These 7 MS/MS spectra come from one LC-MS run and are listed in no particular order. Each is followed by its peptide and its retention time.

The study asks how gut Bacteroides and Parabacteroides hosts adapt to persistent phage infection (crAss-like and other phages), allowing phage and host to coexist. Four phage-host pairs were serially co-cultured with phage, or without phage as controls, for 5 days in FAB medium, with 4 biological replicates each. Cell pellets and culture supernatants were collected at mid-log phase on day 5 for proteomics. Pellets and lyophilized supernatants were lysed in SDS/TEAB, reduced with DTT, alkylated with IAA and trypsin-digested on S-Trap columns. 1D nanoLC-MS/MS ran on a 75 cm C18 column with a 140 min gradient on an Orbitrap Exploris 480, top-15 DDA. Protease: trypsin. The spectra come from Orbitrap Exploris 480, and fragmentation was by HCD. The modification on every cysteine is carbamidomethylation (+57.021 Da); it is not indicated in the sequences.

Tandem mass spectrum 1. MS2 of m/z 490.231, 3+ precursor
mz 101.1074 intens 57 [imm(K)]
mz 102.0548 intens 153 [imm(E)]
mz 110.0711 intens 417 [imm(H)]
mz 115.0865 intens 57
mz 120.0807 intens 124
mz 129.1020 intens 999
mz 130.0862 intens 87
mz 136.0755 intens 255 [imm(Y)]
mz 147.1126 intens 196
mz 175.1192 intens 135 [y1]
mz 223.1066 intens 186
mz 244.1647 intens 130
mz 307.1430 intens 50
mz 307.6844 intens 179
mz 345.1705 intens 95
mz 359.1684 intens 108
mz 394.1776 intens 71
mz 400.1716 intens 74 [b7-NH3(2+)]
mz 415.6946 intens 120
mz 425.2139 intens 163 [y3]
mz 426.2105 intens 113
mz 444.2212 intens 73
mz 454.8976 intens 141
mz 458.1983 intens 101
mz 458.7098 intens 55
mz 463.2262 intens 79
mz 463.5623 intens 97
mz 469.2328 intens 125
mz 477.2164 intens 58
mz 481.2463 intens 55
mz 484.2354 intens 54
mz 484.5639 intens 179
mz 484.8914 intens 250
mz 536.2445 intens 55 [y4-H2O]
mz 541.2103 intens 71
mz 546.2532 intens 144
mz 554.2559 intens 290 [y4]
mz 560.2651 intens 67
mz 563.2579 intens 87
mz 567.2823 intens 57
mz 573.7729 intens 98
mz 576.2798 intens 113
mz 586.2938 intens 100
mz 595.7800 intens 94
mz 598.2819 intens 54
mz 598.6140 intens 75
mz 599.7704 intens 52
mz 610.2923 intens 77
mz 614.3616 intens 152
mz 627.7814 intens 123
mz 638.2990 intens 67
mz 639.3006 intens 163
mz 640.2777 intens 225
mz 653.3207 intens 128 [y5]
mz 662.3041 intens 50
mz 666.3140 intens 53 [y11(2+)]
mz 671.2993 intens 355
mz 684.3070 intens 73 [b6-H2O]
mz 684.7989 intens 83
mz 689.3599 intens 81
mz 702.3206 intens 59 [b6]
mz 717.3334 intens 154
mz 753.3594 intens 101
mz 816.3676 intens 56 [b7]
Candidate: HYKESGNVESYR
Reliability: near certain, 99%
Looks chimeric with: KSYGGSHIVM(+15.99)SCK/3 at m/z 490.57, with y1 = 147.1126, y2 = 307.1430, y3 = 394.1776, y4 = 541.2103, y5 = 640.2777, b7 = 717.3334, y6 = 753.3594
tR = 34.6 min

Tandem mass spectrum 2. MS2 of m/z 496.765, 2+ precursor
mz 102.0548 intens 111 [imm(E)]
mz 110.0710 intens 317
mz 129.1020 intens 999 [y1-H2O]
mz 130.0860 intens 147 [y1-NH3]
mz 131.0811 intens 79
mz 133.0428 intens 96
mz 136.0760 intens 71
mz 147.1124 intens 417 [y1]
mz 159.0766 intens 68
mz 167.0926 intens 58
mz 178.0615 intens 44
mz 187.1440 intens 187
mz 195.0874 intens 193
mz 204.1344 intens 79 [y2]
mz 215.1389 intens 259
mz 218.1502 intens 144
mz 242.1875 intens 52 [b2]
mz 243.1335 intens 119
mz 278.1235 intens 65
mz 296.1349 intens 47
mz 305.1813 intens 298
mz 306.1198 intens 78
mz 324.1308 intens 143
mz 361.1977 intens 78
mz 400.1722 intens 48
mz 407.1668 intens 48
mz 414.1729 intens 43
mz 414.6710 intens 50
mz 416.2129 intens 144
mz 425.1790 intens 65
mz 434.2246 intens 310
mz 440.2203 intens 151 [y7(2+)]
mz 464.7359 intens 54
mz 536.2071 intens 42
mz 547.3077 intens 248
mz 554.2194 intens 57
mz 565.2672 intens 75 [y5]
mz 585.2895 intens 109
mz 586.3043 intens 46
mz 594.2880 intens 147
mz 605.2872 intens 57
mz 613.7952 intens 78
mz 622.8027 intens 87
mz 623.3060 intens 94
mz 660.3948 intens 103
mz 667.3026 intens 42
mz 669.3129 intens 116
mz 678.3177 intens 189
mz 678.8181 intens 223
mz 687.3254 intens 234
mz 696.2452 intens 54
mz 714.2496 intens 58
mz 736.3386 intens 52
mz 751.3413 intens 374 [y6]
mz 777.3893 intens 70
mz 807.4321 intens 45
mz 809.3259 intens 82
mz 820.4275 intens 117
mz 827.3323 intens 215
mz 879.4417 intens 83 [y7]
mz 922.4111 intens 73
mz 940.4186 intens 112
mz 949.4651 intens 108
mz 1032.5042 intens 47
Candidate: IKWTMEGK
Reliability: near certain, 98%
Looks chimeric with: IEGHTECLIESAK/3 at m/z 496.24, with y2 = 218.1502, b2 = 243.1335, y3 = 305.1813, y4 = 434.2246, y5 = 547.3077, y6 = 660.3948, b6 = 667.3026, y7 = 820.4275, b7 = 827.3323, b8 = 940.4186, y8 = 949.4651
tR = 45.0 min

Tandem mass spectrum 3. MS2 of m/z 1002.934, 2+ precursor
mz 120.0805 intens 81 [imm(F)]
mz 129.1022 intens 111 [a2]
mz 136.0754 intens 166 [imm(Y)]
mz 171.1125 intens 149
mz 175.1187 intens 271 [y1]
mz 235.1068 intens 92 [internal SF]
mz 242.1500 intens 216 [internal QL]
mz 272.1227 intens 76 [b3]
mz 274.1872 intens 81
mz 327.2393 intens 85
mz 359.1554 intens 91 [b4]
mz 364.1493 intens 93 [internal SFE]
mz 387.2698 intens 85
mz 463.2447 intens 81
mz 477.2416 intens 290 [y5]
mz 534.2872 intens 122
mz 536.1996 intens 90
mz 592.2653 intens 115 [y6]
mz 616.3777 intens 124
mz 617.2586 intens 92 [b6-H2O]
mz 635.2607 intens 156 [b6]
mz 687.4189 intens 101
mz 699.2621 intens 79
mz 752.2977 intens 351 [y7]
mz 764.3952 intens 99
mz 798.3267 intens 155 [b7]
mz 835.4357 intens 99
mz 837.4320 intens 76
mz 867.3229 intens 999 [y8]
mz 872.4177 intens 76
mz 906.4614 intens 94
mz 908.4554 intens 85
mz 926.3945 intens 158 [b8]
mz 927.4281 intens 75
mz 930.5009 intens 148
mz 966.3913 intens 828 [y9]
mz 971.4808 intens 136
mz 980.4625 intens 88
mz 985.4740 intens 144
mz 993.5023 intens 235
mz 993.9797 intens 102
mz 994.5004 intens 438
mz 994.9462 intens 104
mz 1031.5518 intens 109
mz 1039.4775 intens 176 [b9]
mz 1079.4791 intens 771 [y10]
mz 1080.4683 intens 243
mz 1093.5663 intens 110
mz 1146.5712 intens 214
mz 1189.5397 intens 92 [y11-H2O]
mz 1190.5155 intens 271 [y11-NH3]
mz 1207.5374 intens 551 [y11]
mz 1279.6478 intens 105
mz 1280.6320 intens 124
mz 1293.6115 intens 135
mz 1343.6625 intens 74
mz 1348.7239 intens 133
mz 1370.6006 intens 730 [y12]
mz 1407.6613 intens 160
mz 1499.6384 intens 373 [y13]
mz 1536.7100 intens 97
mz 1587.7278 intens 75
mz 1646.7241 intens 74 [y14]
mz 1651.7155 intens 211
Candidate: VGDSFEYQLVDCDGGSTR
Reliability: near certain, 99%
tR = 73.1 min

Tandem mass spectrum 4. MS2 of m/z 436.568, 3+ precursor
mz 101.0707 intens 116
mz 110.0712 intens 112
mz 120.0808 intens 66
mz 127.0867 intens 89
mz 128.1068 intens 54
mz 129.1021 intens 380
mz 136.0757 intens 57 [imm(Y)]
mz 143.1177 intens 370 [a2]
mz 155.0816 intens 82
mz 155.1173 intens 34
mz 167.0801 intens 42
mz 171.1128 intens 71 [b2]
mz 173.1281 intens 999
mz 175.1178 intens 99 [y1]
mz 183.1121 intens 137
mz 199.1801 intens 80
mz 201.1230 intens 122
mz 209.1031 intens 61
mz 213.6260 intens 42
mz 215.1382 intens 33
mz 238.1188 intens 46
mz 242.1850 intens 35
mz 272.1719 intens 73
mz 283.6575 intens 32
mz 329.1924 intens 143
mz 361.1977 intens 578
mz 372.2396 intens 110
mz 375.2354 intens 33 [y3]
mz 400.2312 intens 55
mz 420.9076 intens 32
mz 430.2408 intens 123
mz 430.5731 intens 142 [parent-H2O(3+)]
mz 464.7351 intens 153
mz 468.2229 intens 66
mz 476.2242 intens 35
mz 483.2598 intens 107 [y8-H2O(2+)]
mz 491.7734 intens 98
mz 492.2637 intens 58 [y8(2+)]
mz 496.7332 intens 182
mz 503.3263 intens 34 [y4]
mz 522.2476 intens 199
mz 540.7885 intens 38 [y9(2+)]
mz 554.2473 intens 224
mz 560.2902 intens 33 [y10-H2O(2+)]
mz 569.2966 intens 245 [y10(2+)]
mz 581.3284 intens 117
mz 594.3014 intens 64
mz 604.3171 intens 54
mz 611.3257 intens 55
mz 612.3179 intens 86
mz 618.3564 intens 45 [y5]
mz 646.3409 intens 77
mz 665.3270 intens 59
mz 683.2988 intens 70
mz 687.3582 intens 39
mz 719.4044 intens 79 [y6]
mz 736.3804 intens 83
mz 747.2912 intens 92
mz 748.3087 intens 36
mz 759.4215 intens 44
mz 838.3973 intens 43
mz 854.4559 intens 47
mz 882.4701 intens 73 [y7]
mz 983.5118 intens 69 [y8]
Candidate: GIGPTYTDKISR
Reliability: near certain, 99%
tR = 45.4 min

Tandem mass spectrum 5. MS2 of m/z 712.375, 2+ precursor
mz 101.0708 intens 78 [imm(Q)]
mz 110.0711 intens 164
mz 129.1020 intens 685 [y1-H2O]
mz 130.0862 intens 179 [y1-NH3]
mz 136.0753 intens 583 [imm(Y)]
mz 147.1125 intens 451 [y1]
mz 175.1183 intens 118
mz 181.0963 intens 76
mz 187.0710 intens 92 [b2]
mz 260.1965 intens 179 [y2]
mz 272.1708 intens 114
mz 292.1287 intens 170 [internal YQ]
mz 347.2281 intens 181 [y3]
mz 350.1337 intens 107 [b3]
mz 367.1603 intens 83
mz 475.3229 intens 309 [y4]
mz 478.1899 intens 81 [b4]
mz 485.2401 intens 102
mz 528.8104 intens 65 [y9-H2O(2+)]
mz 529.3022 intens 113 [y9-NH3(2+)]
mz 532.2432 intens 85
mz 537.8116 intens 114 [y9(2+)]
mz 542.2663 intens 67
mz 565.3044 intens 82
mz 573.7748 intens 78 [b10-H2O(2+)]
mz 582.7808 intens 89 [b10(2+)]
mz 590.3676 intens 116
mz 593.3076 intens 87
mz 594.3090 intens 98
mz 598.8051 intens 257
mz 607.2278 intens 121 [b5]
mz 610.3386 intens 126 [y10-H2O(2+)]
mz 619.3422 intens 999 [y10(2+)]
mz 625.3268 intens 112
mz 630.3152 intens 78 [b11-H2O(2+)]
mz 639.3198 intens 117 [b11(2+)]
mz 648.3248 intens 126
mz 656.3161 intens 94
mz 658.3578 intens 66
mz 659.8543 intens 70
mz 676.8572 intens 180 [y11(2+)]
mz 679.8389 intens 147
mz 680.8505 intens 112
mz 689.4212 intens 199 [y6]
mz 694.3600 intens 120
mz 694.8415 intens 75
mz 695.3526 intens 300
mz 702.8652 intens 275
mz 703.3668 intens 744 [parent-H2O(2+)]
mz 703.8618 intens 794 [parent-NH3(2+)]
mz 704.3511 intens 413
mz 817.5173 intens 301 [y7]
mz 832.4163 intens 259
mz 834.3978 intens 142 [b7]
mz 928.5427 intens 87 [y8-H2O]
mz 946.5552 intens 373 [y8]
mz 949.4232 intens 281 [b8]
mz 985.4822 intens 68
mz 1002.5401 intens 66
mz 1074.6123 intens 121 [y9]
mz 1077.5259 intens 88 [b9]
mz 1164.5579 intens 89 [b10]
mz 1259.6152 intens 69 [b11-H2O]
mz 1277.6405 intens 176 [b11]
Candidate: ADYQEKVDKSLK
Reliability: near certain, 99%
tR = 37.0 min

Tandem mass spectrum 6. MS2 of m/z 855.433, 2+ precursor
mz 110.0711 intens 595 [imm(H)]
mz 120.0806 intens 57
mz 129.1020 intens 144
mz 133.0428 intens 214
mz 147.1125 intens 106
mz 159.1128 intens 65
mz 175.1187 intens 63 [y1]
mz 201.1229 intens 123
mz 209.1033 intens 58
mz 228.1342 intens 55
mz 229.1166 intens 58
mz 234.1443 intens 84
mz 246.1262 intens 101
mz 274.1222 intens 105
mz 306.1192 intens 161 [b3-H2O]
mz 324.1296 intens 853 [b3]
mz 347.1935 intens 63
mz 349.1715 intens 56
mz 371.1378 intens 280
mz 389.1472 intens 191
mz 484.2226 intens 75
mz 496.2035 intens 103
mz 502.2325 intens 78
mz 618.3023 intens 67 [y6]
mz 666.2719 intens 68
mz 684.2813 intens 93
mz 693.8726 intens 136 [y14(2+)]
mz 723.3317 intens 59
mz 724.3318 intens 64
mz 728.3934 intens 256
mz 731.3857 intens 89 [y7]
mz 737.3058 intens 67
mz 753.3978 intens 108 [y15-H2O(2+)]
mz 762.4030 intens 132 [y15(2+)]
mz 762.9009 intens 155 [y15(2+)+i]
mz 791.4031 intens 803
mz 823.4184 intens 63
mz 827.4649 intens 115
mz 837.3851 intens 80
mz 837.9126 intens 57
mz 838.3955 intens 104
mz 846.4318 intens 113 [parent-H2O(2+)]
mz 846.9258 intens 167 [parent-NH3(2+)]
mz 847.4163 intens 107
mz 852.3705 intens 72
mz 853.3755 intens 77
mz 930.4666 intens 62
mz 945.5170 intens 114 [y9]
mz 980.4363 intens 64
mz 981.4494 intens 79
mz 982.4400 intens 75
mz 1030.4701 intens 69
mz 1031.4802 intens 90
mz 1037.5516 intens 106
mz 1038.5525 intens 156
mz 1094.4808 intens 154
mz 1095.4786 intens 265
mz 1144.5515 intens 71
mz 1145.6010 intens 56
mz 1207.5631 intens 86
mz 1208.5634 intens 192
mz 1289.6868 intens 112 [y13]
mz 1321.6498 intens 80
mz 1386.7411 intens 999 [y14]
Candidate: DAHPGSTVTILTMGPGR
Reliability: near certain, 99%
Looks chimeric with: EVCLLNQENIM(+15.99)DSK/2 at m/z 854.90, with y1 = 147.1125, b2 = 229.1166, y2 = 234.1443, y3 = 349.1715, b3 = 389.1472, y4 = 496.2035, b4 = 502.2325, y6 = 723.3317, y7 = 852.3705, y8 = 980.4363, y9 = 1094.4808, y10 = 1207.5631
tR = 67.8 min

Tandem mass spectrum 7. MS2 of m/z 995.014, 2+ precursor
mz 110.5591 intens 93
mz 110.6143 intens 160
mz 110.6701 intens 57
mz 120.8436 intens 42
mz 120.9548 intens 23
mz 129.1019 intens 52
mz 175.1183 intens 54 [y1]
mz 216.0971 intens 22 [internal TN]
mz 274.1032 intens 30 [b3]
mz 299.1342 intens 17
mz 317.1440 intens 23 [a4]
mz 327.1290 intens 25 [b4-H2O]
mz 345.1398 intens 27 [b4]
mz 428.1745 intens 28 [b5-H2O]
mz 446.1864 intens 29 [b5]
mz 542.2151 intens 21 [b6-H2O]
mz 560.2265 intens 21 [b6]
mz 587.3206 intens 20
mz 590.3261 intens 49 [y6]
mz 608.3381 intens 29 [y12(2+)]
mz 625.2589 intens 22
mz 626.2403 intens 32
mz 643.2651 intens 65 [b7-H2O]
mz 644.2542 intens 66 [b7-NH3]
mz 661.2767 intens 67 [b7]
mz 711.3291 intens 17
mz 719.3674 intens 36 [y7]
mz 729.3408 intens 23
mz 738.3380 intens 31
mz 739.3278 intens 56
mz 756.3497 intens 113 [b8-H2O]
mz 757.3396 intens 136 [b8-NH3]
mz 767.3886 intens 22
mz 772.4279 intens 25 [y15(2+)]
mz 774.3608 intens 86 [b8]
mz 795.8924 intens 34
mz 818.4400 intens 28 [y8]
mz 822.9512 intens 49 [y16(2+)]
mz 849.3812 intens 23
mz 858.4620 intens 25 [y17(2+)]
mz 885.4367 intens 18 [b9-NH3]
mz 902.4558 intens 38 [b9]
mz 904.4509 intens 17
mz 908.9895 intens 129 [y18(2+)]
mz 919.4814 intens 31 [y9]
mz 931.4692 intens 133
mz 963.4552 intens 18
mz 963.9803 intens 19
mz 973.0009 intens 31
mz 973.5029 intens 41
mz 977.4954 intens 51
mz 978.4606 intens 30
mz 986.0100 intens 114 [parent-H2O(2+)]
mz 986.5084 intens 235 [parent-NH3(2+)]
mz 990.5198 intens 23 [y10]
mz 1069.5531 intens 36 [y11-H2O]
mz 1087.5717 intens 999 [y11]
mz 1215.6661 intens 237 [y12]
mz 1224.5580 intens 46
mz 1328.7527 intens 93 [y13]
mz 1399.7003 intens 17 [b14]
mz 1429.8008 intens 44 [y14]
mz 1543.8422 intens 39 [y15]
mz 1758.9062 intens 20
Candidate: GDTATNTLKPATVESGATVR
Reliability: near certain, 99%
tR = 48.2 min